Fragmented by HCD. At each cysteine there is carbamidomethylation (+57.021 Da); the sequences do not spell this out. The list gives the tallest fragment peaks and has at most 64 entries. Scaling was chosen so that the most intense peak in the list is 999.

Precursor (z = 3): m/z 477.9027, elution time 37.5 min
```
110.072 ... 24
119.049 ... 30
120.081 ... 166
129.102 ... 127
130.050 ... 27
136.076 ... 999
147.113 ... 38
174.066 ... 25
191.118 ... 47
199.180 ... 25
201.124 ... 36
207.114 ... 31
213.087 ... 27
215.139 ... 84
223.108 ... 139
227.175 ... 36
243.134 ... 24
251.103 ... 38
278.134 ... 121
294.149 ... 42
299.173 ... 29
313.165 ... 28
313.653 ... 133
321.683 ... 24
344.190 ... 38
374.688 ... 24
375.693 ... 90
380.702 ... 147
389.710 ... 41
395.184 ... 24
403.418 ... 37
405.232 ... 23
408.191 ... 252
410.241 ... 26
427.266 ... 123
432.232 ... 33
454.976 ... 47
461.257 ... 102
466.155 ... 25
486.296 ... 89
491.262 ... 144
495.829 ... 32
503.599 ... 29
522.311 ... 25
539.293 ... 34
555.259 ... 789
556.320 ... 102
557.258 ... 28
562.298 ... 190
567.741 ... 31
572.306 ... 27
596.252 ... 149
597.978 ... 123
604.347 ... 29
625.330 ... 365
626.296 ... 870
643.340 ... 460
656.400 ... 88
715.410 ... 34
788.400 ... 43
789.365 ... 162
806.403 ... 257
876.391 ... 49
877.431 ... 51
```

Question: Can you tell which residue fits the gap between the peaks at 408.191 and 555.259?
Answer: Subtraction gives 147.068, which matches the residue mass of phenylalanine (F) (147.068).

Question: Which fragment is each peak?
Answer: 147.113 = y1 +K | 294.149 = y2 +M[+15.9949] | 408.191 = y3 +N | 555.259 = y4 +F | 278.134 = y4++ | 626.296 = y5 +A | 313.653 = y5++ | 789.365 = y6 +Y | 395.184 = y6++ | 876.391 = y7 +S | 427.266 = b4 | 643.340 = b6 +ES | 806.403 = b7 +Y | 129.102 = y1-H2O | 344.190 = y3-CH4SO | 491.262 = y4-CH4SO | 562.298 = y5-CH4SO | 410.241 = b4-NH3 | 625.330 = b6-H2O | 313.165 = b6-H2O++ | 788.400 = b7-H2O | 215.139 = internal LE-CO | 223.108 = internal SY-CO | 243.134 = internal LE | 251.103 = internal SY | 299.173 = internal NAL | 120.081 = F immonium | 136.076 = Y immonium

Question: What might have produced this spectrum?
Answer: KNALESYAFNM[+15.9949]K
Posterior probability: 99%

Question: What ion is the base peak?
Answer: At m/z 136.076 the ion is Y immonium, which denotes the immonium ion of tyrosine.